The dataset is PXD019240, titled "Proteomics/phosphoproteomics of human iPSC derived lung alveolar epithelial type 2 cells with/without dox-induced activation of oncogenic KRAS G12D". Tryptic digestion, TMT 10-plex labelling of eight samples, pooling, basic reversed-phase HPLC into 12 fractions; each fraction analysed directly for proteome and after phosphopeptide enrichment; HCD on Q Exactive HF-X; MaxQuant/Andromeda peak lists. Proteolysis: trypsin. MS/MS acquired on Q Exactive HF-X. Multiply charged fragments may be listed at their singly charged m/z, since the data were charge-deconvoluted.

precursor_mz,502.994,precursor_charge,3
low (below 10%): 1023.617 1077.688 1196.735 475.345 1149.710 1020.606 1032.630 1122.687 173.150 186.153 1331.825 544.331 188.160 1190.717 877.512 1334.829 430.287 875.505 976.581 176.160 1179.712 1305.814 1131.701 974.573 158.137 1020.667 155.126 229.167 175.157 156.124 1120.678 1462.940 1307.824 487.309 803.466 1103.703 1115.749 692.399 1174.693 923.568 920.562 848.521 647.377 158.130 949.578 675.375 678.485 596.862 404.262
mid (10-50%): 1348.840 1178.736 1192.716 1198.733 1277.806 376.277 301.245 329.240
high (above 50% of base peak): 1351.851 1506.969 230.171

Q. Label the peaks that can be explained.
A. 376.277 [y1] | 475.345 [y2] | 1020.667 [y5] | 1077.688 [y6] | 1178.736 [y7] | 329.240 [b1] | 430.287 [b2] | 487.309 [b3] | 544.331 [b4] | 675.375 [b5] | 1032.630 [b6] | 1131.701 [b7] | 301.245 [a1] | 647.377 [a5] | 1103.703 [a7] | 1506.969 [precursor] | 230.171 [tag ion]

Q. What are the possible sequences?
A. [+229.1629]-VTGGMK[+229.1629]VK[+229.1629]
Confidence: very high, 99%

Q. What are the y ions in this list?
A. y1, y2, y5, y6 and y7.

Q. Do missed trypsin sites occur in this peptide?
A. 1 altogether: after K6.

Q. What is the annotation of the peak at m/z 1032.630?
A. The ion observed at m/z 1032.630 is b6. It represents the first 6 residues (VTGGMK), charge 1+.